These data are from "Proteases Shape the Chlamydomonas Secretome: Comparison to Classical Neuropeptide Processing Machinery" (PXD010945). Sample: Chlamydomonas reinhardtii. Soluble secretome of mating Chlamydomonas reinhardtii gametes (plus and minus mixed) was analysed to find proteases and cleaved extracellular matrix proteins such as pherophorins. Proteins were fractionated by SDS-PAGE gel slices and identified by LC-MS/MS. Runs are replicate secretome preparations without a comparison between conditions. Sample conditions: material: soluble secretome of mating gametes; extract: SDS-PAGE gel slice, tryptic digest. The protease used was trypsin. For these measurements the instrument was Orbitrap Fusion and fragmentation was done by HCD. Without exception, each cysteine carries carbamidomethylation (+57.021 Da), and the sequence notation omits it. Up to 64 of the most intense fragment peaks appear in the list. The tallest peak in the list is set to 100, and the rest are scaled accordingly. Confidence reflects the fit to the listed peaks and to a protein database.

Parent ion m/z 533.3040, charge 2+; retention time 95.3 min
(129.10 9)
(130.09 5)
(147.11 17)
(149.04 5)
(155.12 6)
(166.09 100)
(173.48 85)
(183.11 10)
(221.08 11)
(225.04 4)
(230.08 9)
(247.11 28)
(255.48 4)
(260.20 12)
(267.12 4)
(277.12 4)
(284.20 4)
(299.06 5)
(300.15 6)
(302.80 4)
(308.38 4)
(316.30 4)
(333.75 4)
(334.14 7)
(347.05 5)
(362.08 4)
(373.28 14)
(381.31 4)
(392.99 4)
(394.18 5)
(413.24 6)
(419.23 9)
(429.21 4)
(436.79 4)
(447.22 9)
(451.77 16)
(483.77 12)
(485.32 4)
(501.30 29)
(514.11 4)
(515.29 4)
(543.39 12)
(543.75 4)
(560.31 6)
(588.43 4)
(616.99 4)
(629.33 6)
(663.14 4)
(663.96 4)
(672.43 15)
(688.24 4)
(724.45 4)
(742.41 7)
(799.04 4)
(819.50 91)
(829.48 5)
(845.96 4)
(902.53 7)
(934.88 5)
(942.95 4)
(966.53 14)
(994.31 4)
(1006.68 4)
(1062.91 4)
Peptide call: VM(ox)FEGILLK
Estimated confidence: 99%
Modified residues: oxidation on M2
Elemental formula: C50H84N10O13S
Precursor error: -0.5 ppm
Explained intensity: 48%
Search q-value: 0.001
Protein match: Fructose-bisphosphate aldolase 1, chloroplastic (ALDCHL, Q42690)
Taxon: Chlamydomonas reinhardtii
Precursor neutral mass: 1064.593 Da
Order not fixed by the main ion series: G5-I6
Assigned peaks:
ion	m/z
y1-18	129.10
y1-17	130.09
y1	147.11
b2-64	183.11
b2	247.11
y2	260.20
int GIL	284.20
int EGI	300.15
int FEG	334.14
y3	373.28
b3	394.18
int EGIL	413.24
int FEGI	447.22
y8-64(2+)	451.77
y8(2+)	483.77
precursor-64(2+)	501.30
y5	543.39
b6-64	629.33
y6	672.43
b7-64	742.41
y7	819.50
y8-64	902.53
y8	966.53